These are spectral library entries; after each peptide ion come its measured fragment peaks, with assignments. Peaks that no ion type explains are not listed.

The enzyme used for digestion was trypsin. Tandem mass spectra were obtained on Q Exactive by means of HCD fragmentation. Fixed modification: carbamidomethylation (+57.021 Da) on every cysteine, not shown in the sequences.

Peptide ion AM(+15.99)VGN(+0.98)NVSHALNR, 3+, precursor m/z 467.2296
BEGIN PEAKS
[110.071, 38] Imm-H
[155.081, 31] b2-CH4SO+
[175.119, 32] y1+
[219.079, 79] b2+
[287.098, 24] int GN(+0.98)N
[289.160, 16] y2+
[305.673, 26] y5++
[349.190, 20] y6++
[386.164, 13] int VGN(+0.98)N
[398.722, 11] y7++
[402.243, 23] y3+
[445.896, 23] precursor-CH4SO+++
[455.744, 24] y8++
[473.282, 73] y4+
[513.257, 35] y9++
[533.258, 13] y10-NH3++
[540.239, 12] b6-CH4SO+
[541.768, 70] y10++
[591.302, 33] y11++
[610.339, 65] y5+
[697.371, 100] y6+
[796.439, 35] y7+
[910.479, 10] y8+
END PEAKS
Estimated probability: 98%

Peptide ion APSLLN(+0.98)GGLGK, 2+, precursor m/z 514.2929
BEGIN PEAKS
[84.081, 38] Imm-K-NH3
[86.096, 100] Imm-L/I
[129.102, 45] y1-H2O+
[130.086, 10] y1-NH3+
[141.101, 16] a2+
[147.112, 16] y1+
[169.097, 10] b2+
[187.107, 5] y2-NH3+
[204.133, 6] y2+
[256.128, 5] b3+
[298.174, 5] int PSL
[431.260, 6] y5+
[478.772, 9] y10++
[546.287, 12] y6+
[659.373, 9] y7+
[772.458, 4] y8+
[859.492, 12] y9+
END PEAKS
Estimated probability: 99%

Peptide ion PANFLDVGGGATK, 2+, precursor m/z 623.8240
BEGIN PEAKS
[86.096, 100] Imm-L/I
[87.055, 9] Imm-N
[120.080, 61] Imm-F
[129.102, 31] y1-H2O+
[130.085, 8] y1-NH3+
[141.101, 18] a2+
[147.112, 19] y1+
[169.096, 17] b2+
[283.139, 29] b3+
[402.208, 6] a4+
[430.204, 7] b4+
[490.259, 14] y6+
[525.286, 10] b5-H2O+
[589.337, 10] y7+
[641.299, 9] b6-NH3+
[704.354, 20] y8+
[817.433, 11] y9+
[1078.559, 9] y11+
END PEAKS
Estimated probability: 99%